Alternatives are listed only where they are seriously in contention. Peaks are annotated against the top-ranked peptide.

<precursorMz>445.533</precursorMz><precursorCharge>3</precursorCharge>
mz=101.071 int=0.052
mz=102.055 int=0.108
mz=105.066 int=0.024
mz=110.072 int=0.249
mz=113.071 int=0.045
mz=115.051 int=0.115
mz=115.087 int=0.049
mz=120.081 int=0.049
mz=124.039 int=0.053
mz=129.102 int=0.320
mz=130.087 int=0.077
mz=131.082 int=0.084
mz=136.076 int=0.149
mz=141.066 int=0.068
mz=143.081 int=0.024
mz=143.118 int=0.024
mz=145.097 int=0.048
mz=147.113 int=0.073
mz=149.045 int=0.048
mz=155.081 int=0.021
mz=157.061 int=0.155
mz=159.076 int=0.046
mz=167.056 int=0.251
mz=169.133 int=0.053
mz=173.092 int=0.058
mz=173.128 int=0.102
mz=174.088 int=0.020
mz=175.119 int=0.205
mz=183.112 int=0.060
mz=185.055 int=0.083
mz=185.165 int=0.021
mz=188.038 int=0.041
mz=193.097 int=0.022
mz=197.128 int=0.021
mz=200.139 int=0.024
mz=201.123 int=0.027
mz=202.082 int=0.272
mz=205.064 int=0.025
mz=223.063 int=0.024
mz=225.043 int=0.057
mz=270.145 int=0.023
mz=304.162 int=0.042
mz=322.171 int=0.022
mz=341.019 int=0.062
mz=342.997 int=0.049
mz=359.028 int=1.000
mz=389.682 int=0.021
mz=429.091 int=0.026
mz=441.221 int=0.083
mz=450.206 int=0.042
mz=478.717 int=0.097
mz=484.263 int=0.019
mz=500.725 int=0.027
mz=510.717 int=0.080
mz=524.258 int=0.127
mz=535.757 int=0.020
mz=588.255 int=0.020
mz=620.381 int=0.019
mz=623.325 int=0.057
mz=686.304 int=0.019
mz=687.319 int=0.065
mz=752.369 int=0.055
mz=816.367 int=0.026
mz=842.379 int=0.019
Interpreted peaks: [(102.055, "immonium E"), (110.072, "immonium H"), (174.088, "a2+"), (175.119, "y1+"), (185.055, "b2-NH3+"), (202.082, "b2+"), (304.162, "y2+"), (441.221, "y3+"), (478.717, "y8-CH4SO++"), (510.717, "y8++"), (524.258, "y4-CH4SO+"), (588.255, "y4+"), (623.325, "y5-CH4SO+"), (687.319, "y5+"), (752.369, "y6-CH4SO+"), (816.367, "y6+")]
Suggested sequence: SNLGM[Oxidation]EVM[Oxidation]HER - high, 99%
Modified residues: oxidation on M5 and oxidation on M8; Formula: C52H87N17O20S2; Calculated monoisotopic mass: 1333.5755 Da; Protein's organism: Phaeocystis antarctica; Measured neutral mass: 1333.577 Da; Stretches of unproven order: S1-N2, G4-M5

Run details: The origin of the sample is Phaeocystis antarctica. Digestion protease: trypsin. Note that the instrument was Q Exactive.